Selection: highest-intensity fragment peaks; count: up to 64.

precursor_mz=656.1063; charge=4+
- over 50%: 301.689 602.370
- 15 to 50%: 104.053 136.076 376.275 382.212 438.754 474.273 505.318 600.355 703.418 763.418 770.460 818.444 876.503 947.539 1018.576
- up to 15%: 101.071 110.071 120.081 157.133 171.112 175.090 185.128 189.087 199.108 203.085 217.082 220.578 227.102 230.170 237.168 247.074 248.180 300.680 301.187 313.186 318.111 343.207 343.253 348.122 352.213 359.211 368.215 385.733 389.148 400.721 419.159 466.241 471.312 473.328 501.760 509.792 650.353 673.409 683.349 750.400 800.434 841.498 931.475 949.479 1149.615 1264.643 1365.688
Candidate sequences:
1) ALQFGIDC[Carbamidomethyl]NADILLVHAPPAEK[TMT6plex] [0.65]
2) ALQFGIDC[Carbamidomethyl]NADILLVHAPAPEK[TMT6plex] [0.20]
Two adjacent residues could be the other way round.
Observed mass: 2620.396 Da
Marked peaks for the leading candidate:
mz,ion
376.275,y1
505.318,y2
770.460,y5
230.170,whole tag
385.733,y5++
120.081,immonium F
185.128,b2
157.133,a2
313.186,b3
110.071,immonium H
673.409,y4
101.071,immonium Q
841.498,y6

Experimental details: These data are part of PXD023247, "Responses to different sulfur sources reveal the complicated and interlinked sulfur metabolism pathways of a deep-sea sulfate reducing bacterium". Source species: Oceanidesulfovibrio marinus. Enzyme used for proteolysis: trypsin. MS2 spectra: HCD, acquired on Q Exactive Plus.